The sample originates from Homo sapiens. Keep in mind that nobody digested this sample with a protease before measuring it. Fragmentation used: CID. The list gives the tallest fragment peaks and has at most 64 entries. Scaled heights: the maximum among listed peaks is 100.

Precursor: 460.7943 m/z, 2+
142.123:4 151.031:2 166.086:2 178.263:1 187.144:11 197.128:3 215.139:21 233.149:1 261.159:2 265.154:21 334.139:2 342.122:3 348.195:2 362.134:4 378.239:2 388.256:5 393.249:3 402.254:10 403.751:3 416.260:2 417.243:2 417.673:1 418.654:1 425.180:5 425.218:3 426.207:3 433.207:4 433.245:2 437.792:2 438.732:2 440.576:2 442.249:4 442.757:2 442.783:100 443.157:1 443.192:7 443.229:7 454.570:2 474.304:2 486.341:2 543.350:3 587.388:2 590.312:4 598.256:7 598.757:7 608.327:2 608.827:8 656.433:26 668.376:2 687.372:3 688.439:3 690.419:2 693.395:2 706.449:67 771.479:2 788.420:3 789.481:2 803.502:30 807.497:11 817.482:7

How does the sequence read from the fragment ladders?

For the precursor at m/z 460.7943 in charge state 2+, the neutral mass is 919.574 Da.

y ions read from the C-terminal end; the starting point is water plus a proton (19.018):
y2 265.154: +246.136 = maybe F + V; order not shown
y3 378.239: +113.085 = L/I
y ion 706.449: +328.210 = a gap, left open
y ion 807.497: +101.048 = T
From the last y ion up to MH+: 113.08 = L/I

Start at 1.007 (a proton) and follow the b series from the N-terminus:
b2 215.139: +214.132 = maybe L/I + T; order not shown
b ion 543.350: +328.211 = a gap, left open
b ion 656.433: +113.083 = L/I
b ion 803.502: +147.069 = F
Last b -> MH+ - H2O (whole peptide): 99.07 = V

Together the steps give LT[328.211]LFV, with each open stretch written as its mass. Each L may be isoleucine.

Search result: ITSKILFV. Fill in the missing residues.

SKI accounts for the 328.211 gap (calc. 328.211).
Peptide mass: 919.574 Da (calculated).

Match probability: 99%
Peaks accounted for: a2+ at 187.144, b2-H2O+ at 197.128, b2+ at 215.139, int. LF at 261.159, y2+ at 265.154, y3+ at 378.239, b7-H2O++ at 393.249, b7++ at 402.254, b5+ at 543.350, b6+ at 656.433, y6-H2O+ at 688.439, y6+ at 706.449, y7-H2O+ at 789.481, b7+ at 803.502, y7+ at 807.497